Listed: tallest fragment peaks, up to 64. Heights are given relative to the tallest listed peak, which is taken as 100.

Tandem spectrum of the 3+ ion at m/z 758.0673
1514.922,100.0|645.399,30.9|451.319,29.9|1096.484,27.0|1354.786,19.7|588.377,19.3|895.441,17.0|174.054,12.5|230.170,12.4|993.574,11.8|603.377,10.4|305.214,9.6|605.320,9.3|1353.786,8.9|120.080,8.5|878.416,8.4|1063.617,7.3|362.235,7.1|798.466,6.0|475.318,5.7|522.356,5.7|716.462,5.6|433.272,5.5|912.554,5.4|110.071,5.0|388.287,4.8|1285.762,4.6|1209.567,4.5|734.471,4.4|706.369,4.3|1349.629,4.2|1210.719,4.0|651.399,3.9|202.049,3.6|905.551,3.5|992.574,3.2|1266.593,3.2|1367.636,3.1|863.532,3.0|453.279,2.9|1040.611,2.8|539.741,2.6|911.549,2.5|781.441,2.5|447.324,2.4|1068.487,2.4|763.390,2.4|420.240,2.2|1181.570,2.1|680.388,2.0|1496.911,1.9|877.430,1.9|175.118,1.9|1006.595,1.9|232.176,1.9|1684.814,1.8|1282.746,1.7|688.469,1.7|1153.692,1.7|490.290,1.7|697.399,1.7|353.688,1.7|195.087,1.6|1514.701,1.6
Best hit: [TMTpro]-QGDTGDW[Dioxidation]IGTFLGHK[TMTpro] - 0.90
Monoisotopic mass: 2271.1781 Da | Precursor mass error: +0.9 ppm | Measured neutral mass: 2271.180 Da
Assigned peaks:
- 451.319: y1
- 588.377: y2
- 645.399: y3
- 905.551: y5
- 453.279: y5++
- 1006.595: y6
- 1063.617: y7
- 433.272: b1
- 490.290: b2
- 605.320: b3
- 706.369: b4
- 763.390: b5
- 878.416: b6
- 1096.484: b7
- 1209.567: b8
- 1266.593: b9
- 1367.636: b10
- 1514.701: b11
- 1684.814: b13
- 1349.629: b10-H2O
- 1068.487: a7
- 1181.570: a8
- 110.071: immonium H
- 120.080: immonium F
- 305.214: whole tag

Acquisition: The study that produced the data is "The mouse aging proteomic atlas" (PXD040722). The sample under study is from Mus musculus. Protein cleavage by trypsin. Recorded on Orbitrap Fusion Lumos.